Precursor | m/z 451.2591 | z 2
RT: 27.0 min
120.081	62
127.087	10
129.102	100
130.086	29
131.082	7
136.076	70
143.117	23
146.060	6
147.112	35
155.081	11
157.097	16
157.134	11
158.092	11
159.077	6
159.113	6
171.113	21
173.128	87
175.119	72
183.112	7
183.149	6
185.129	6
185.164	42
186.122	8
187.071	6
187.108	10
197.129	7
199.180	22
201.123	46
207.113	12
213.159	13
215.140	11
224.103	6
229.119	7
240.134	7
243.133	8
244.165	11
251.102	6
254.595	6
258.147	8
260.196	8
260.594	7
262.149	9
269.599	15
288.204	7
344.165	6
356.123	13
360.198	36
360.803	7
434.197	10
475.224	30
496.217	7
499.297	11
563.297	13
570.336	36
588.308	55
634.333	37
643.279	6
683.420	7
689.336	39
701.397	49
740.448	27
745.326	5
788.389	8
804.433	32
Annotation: 173.128 a2 | 175.119 y1 | 588.308 y5 | 701.397 y6 | 201.123 b2 | 360.198 y3 | 475.224 y4 | 158.092 y1-NH3 | 183.112 b2-H2O
Best hit: SLIIDGQR
Est. probability: 0.98
Calculated monoisotopic mass: 900.5029 Da; Mass error: +0.8 ppm; Explained intensity: 30%; Bond coverage: 5 of 7; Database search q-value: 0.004; Organism: Arabidopsis thaliana; Observed mass: 900.504 Da

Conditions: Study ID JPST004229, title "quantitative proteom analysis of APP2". The sample was obtained from Arabidopsis thaliana. The study examines how Rubisco large subunit (RbcL) in Arabidopsis is processed at its N-terminus by chloroplast aminopeptidases (MetAP1C, AMPP2) and the acetyltransferase GNAT7. It asks how disrupting this pathway affects Rubisco assembly, stimulation and stability. This dataset is a quantitative proteome analysis related to AMPP2. Digestion of the proteins employed trypsin. Instrument used: Orbitrap Exploris 480. Fragmentation used: HCD.